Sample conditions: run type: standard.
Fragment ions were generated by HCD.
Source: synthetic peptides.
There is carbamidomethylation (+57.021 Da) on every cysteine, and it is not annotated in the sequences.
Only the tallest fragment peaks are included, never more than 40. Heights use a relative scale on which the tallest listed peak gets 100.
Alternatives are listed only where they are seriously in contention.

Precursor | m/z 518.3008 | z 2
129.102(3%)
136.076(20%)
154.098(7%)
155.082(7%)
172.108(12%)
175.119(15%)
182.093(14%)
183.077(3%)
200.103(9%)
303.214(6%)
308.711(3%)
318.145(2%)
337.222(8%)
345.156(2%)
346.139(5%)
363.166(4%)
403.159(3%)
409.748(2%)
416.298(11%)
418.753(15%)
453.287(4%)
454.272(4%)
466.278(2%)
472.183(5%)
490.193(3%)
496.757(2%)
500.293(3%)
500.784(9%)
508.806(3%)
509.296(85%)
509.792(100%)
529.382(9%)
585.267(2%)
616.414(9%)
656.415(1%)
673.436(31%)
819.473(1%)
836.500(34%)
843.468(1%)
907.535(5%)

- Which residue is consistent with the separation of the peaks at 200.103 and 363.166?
  The residue matching the gap of 163.063 is tyrosine (Y), residue mass 163.063.

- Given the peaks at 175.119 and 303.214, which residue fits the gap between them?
  The gap comes to 128.095. The residue that fits is lysine (K), residue mass 128.095.

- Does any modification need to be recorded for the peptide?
  The answer is no.

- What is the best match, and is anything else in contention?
  1. QAYGSILKR - 0.99

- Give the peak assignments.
  136.08,imm Y
172.11,a2
175.12,y1
182.09,b2-18
183.08,b2-17
200.10,b2
303.21,y2
308.71,y5^2+
337.22,y6^2+
345.16,b3-18
346.14,b3-17
363.17,b3
403.16,b4-17
409.75,y7-18^2+
416.30,y3
418.75,y7^2+
454.27,y8^2+
490.19,b5-17
509.30,precursor-18^2+
509.79,precursor-17^2+
529.38,y4
616.41,y5
656.42,y6-17
673.44,y6
819.47,y7-17
836.50,y7
843.47,b8-18
907.54,y8

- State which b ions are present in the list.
  b2 and b3.

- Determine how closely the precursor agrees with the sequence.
  The calculated m/z is 518.3009, so the error is -0.2 ppm.

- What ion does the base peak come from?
  Ion: precursor-17^2+. m/z: 509.792. Corresponds to the whole peptide after loss of ammonia.